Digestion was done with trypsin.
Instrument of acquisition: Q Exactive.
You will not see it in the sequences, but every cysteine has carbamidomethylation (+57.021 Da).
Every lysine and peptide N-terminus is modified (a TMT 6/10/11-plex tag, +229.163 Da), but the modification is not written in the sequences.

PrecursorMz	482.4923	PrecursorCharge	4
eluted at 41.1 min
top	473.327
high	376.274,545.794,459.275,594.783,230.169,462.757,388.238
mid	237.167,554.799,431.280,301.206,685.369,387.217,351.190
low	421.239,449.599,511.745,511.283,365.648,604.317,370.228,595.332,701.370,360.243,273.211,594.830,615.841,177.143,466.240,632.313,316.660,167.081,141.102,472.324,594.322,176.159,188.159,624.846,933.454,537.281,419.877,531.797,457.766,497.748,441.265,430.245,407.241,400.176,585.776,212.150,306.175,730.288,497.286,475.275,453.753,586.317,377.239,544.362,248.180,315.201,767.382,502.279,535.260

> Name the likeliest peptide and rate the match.
ASAPERT[Phospho]PS[Phospho]PAPK
ID confidence: near certain

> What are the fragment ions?
473.327 y2
376.274 y1
459.275 b3
594.783 b9-H3PO4^2+
230.169 cleaved tag
462.757 b7-H3PO4^2+
388.238 b2
237.167 y2^2+
431.280 a3
301.206 b1
685.369 b5
421.239 b6^2+
511.745 b7^2+
511.283 b8-H3PO4^2+
370.228 b2-H2O
360.243 a2
273.211 a1
441.265 b3-H2O
544.362 y3

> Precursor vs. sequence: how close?
A theoretical m/z of 482.4927 puts the error at -0.9 ppm.

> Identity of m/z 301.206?
That's b1 at m/z 301.206, in other words the first residue (A), charge 1+.

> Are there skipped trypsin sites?
After R6; 1 in total.